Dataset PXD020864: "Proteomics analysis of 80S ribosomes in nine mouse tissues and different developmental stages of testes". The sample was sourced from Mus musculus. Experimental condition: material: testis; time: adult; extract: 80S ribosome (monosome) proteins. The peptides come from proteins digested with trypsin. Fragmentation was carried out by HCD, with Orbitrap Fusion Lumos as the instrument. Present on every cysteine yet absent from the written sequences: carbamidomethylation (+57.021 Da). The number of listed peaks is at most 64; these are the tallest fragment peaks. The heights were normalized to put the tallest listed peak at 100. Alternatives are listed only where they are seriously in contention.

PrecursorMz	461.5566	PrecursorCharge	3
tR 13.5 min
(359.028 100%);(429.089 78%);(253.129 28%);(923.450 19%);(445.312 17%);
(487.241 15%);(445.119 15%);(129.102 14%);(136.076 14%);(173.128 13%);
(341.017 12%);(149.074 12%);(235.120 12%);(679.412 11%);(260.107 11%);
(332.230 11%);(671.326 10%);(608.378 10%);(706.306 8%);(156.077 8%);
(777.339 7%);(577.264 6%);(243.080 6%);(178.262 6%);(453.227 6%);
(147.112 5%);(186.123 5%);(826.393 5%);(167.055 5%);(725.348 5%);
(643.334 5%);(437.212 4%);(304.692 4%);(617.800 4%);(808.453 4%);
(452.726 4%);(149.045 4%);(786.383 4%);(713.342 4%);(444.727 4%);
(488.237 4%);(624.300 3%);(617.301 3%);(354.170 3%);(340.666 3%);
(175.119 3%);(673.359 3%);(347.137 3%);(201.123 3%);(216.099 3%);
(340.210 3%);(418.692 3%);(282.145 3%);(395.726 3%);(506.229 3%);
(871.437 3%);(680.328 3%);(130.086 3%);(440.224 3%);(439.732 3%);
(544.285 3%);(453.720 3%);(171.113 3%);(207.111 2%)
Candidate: MQSLPTTHPHPH, probability 99%
Theoretical neutral mass: 1381.6561 Da; Bonds covered: 9 of 11; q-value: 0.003; Protein match: Nuclear transition protein 2 (Tnp2, P11378); Protein positions: 5-16; Precursor neutral mass: 1381.648 Da
Peaks accounted for:
* 156.077 = y1
* 253.129 = y2
* 487.241 = y4
* 624.300 = y5
* 725.348 = y6
* 826.393 = y7
* 923.450 = y8
* 260.107 = b2
* 347.137 = b3
* 235.120 = y2-H2O
* 354.170 = y6-H2O^2
* 453.227 = y8-H2O^2
* 617.800 = y11-NH3^2
* 243.080 = b2-NH3
* 488.237 = b9-H2O^2
* 437.212 = int. PTTH
* 671.326 = int. PTTHPH